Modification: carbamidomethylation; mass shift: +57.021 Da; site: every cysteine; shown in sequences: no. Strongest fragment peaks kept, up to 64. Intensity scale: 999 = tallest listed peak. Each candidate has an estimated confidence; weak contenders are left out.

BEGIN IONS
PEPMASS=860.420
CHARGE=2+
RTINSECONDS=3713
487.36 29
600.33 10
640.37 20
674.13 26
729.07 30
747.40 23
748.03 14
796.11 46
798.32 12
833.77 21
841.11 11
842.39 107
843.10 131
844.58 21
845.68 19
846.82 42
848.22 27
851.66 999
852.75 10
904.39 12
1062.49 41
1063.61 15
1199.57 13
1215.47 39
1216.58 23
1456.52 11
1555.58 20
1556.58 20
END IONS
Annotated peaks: 487.36 is y4 | 1062.49 is y10 | 674.13 is y12++ | 747.40 is y13++ | 796.11 is y14++ | 640.37 is b5-H2O | 798.32 is b7-H2O | 1215.47 is b11-H2O | 1456.52 is b13-H2O | 1555.58 is b14-H2O | 851.66 is parent-H2O++ | 1063.61 is y10 isotope
Proposed peptides:
1. EPFFHGTSNTDQLVK 99%
Modifications: none
Molecular formula: C77H114N20O25
Monoisotopic mass: 1718.8264 Da
Cleavages seen: 5 of 14
Protein match: Casein kinase II subunit alpha (CKA1, P15790)
Precursor neutral mass: 1718.825 Da
Residues whose order the peaks leave open: F4-H5, G6-D11, Q12-K15

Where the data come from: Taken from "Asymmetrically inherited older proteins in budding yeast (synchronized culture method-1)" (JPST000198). In terms of species, the sample is from Saccharomyces cerevisiae. For digestion, trypsin was used. Acquisition was done on LTQ Orbitrap. Fragment masses are of low resolution, good to about 0.5 m/z.